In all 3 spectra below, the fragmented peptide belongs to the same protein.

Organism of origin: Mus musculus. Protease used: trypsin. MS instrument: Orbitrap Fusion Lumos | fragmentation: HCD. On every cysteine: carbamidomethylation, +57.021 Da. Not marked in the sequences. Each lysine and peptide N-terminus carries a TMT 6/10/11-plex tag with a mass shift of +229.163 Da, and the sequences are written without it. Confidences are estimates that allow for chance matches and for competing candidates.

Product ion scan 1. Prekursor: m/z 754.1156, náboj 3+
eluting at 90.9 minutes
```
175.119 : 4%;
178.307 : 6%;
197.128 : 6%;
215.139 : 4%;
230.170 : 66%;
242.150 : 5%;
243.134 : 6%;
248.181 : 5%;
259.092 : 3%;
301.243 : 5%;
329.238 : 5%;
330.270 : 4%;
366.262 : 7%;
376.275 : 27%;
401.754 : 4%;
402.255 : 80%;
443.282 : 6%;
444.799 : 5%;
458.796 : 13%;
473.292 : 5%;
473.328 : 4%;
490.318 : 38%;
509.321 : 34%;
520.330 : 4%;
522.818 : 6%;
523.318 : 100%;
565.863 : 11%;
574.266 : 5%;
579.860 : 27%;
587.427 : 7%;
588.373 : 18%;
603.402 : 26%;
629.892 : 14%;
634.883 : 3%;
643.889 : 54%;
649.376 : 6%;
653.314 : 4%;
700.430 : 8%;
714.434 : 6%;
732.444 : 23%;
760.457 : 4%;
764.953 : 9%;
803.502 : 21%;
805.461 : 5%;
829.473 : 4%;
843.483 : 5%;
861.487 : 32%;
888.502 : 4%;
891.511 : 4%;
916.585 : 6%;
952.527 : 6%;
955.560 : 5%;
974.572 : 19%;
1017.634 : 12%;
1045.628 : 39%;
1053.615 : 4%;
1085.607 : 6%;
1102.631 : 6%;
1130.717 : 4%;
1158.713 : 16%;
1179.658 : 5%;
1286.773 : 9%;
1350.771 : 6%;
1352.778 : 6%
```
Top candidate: KTDLEIQIEELNK
ID confidence: 0.99
Annotated peaks:
```
175.119 : 4% unknown;
178.307 : 6% unknown;
197.128 : 6% unknown;
215.139 : 4% LE-CO internal;
230.170 : 66% intact tag;
242.150 : 5% IQ internal;
243.134 : 6% LE internal;
248.181 : 5% unknown;
259.092 : 3% EE internal;
301.243 : 5% unknown;
329.238 : 5% unknown;
330.270 : 4% unknown;
366.262 : 7% unknown;
376.275 : 27% y(1);
401.754 : 4% unknown;
402.255 : 80% b(3)^2;
443.282 : 6% unknown;
444.799 : 5% unknown;
458.796 : 13% b(4)^2;
473.292 : 5% y(2)-NH3;
473.328 : 4% unknown;
490.318 : 38% y(2);
509.321 : 34% unknown;
520.330 : 4% unknown;
522.818 : 6% unknown;
523.318 : 100% b(5)^2;
565.863 : 11% unknown;
574.266 : 5% unknown;
579.860 : 27% b(6)^2;
587.427 : 7% b(1);
588.373 : 18% unknown;
603.402 : 26% y(3);
629.892 : 14% unknown;
634.883 : 3% b(7)-H2O^2;
643.889 : 54% b(7)^2;
649.376 : 6% unknown;
653.314 : 4% unknown;
700.430 : 8% b(8)^2;
714.434 : 6% y(4)-H2O;
732.444 : 23% y(4);
760.457 : 4% unknown;
764.953 : 9% b(9)^2;
803.502 : 21% b(3);
805.461 : 5% unknown;
829.473 : 4% b(10)^2;
843.483 : 5% y(5)-H2O;
861.487 : 32% y(5);
888.502 : 4% unknown;
891.511 : 4% unknown;
916.585 : 6% b(4);
952.527 : 6% unknown;
955.560 : 5% unknown;
974.572 : 19% y(6);
1017.634 : 12% a(5);
1045.628 : 39% b(5);
1053.615 : 4% unknown;
1085.607 : 6% y(7)-NH3;
1102.631 : 6% y(7);
1130.717 : 4% a(6);
1158.713 : 16% b(6);
1179.658 : 5% unknown;
1286.773 : 9% b(7);
1350.771 : 6% unknown;
1352.778 : 6% unknown
```

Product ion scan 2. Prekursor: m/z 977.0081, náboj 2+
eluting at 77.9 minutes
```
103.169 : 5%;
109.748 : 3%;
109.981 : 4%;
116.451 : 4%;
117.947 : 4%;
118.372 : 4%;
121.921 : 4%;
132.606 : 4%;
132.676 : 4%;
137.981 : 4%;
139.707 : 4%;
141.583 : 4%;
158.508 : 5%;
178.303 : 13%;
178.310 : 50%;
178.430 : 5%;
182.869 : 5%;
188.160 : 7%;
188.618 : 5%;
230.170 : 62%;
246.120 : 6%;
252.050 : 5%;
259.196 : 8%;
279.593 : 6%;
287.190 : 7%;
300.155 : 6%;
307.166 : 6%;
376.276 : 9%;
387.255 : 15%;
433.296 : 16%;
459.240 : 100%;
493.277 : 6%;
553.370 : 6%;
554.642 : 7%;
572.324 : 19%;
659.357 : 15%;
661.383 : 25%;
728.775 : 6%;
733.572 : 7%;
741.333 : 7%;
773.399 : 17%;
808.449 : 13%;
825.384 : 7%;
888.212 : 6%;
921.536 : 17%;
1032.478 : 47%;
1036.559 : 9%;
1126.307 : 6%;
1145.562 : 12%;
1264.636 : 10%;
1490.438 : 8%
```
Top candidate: GGDLSNGSDLFGGNGK
ID confidence: 0.99
Annotated peaks:
```
103.169 : 5% unknown;
109.748 : 3% unknown;
109.981 : 4% unknown;
116.451 : 4% unknown;
117.947 : 4% unknown;
118.372 : 4% unknown;
121.921 : 4% unknown;
132.606 : 4% unknown;
132.676 : 4% unknown;
137.981 : 4% unknown;
139.707 : 4% unknown;
141.583 : 4% unknown;
158.508 : 5% unknown;
178.303 : 13% unknown;
178.310 : 50% unknown;
178.430 : 5% unknown;
182.869 : 5% unknown;
188.160 : 7% unknown;
188.618 : 5% unknown;
230.170 : 62% intact tag;
246.120 : 6% unknown;
252.050 : 5% unknown;
259.196 : 8% a(1);
279.593 : 6% unknown;
287.190 : 7% b(1);
300.155 : 6% unknown;
307.166 : 6% unknown;
376.276 : 9% y(1);
387.255 : 15% unknown;
433.296 : 16% y(2);
459.240 : 100% b(3);
493.277 : 6% unknown;
553.370 : 6% unknown;
554.642 : 7% unknown;
572.324 : 19% b(4);
659.357 : 15% b(5);
661.383 : 25% y(5);
728.775 : 6% unknown;
733.572 : 7% unknown;
741.333 : 7% unknown;
773.399 : 17% b(6);
808.449 : 13% y(6);
825.384 : 7% unknown;
888.212 : 6% unknown;
921.536 : 17% y(7);
1032.478 : 47% b(9);
1036.559 : 9% y(8);
1126.307 : 6% unknown;
1145.562 : 12% b(10);
1264.636 : 10% unknown;
1490.438 : 8% unknown
```

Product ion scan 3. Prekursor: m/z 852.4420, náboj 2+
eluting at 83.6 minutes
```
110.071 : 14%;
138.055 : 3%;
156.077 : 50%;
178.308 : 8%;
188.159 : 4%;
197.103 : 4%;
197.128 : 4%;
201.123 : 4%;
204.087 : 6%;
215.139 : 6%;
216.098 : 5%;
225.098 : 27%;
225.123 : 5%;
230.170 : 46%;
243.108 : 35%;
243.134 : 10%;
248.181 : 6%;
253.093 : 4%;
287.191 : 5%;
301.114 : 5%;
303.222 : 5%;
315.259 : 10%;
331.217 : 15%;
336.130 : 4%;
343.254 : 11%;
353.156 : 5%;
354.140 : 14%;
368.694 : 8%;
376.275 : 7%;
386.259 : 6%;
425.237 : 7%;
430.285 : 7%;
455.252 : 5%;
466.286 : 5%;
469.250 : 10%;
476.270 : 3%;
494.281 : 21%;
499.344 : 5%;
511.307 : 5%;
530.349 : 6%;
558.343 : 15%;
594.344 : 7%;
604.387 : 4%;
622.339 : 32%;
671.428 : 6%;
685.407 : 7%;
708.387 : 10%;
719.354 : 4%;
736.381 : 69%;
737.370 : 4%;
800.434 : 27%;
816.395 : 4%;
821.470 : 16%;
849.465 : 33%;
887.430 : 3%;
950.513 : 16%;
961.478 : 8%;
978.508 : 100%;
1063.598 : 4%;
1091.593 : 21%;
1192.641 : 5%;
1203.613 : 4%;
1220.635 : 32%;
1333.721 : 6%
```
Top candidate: TYQNLEIELQSH
ID confidence: 0.99
Annotated peaks:
```
110.071 : 14% imm(H);
138.055 : 3% unknown;
156.077 : 50% y(1);
178.308 : 8% unknown;
188.159 : 4% unknown;
197.103 : 4% unknown;
197.128 : 4% unknown;
201.123 : 4% unknown;
204.087 : 6% unknown;
215.139 : 6% LE-CO internal;
216.098 : 5% QS internal;
225.098 : 27% y(2)-H2O;
225.123 : 5% LE-H2O internal;
230.170 : 46% intact tag;
243.108 : 35% y(2);
243.134 : 10% LE internal;
248.181 : 6% unknown;
253.093 : 4% unknown;
287.191 : 5% unknown;
301.114 : 5% unknown;
303.222 : 5% a(1);
315.259 : 10% unknown;
331.217 : 15% b(1);
336.130 : 4% unknown;
343.254 : 11% unknown;
353.156 : 5% y(3)-H2O;
354.140 : 14% y(3)-NH3;
368.694 : 8% unknown;
376.275 : 7% unknown;
386.259 : 6% unknown;
425.237 : 7% unknown;
430.285 : 7% unknown;
455.252 : 5% unknown;
466.286 : 5% a(2);
469.250 : 10% unknown;
476.270 : 3% b(2)-H2O;
494.281 : 21% b(2);
499.344 : 5% unknown;
511.307 : 5% unknown;
530.349 : 6% unknown;
558.343 : 15% unknown;
594.344 : 7% a(3);
604.387 : 4% unknown;
622.339 : 32% b(3);
671.428 : 6% unknown;
685.407 : 7% unknown;
708.387 : 10% a(4);
719.354 : 4% b(4)-NH3;
736.381 : 69% b(4);
737.370 : 4% unknown;
800.434 : 27% unknown;
816.395 : 4% unknown;
821.470 : 16% a(5);
849.465 : 33% b(5);
887.430 : 3% unknown;
950.513 : 16% a(6);
961.478 : 8% b(6)-NH3;
978.508 : 100% b(6);
1063.598 : 4% a(7);
1091.593 : 21% b(7);
1192.641 : 5% a(8);
1203.613 : 4% b(8)-NH3;
1220.635 : 32% b(8);
1333.721 : 6% b(9)
```

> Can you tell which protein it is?
Keratin, type I cytoskeletal 20 (Krt20, Q9D312).

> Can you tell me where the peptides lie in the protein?
GGDLSNGSDLFGGNGK (63-78), KTDLEIQIEELNK (194-206), TYQNLEIELQSH (299-310).

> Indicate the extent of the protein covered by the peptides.
Coverage 10% (41/431 residues).